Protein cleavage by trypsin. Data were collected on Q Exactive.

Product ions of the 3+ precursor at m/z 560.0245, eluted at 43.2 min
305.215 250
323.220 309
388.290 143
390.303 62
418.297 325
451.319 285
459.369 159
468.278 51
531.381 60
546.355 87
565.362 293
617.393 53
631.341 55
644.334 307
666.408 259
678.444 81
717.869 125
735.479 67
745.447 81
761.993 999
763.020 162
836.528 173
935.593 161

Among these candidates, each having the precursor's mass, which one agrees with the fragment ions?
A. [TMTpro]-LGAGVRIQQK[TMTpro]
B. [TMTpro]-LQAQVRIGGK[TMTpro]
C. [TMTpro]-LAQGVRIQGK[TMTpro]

Result: B, [TMTpro]-LQAQVRIGGK[TMTpro]. Count of matched b and y ions: 3 for A, 7 for B and 3 for C.

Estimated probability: 99%
Explained peaks:
305.215 → whole tag
390.303 → a1
418.297 → b1
451.319 → y1
546.355 → b2
565.362 → y3
617.393 → b3
678.444 → y4
745.447 → b4